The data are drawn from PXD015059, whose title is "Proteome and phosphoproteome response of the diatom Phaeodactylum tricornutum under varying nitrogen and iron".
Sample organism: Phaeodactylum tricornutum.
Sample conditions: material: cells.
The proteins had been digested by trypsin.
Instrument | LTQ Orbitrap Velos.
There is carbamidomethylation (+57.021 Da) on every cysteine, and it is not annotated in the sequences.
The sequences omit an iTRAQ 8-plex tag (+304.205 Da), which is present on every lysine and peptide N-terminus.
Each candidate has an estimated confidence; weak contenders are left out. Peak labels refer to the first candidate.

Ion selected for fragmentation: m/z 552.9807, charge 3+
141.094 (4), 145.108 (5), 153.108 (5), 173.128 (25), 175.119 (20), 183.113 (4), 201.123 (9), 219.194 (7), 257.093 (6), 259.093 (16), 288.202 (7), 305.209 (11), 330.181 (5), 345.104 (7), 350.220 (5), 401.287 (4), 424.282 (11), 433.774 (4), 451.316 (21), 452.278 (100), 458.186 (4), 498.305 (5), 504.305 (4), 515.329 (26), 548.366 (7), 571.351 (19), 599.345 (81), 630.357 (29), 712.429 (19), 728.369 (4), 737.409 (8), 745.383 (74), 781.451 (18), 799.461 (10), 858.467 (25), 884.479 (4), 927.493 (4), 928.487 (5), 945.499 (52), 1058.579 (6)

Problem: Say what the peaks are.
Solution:
* 173.128 = internal LS-CO
* 175.119 = y1
* 183.113 = internal LS-H2O
* 201.123 = internal LS
* 288.202 = y2
* 345.104 = internal DDN
* 401.287 = y3
* 424.282 = a1
* 452.278 = b1
* 458.186 = internal LDDN
* 498.305 = y4-NH3
* 515.329 = y4
* 571.351 = a2
* 599.345 = b2
* 630.357 = y5
* 712.429 = b3
* 745.383 = y6
* 781.451 = b4-H2O
* 799.461 = b4
* 858.467 = y7
* 927.493 = y8-H2O
* 945.499 = y8
* 1058.579 = y9

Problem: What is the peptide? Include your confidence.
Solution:
1. FFLSLDDNLLR, 99%

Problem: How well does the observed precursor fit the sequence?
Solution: Error in ppm: +0.8 (calculated m/z 552.9803).

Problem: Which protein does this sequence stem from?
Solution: Protein translocase subunit SecA (secA, A0T0G5), residues 640 to 650.

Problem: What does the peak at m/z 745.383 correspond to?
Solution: Assignment for m/z 745.383: y6, i.e. the last 6 residues (DDNLLR), charge 1+.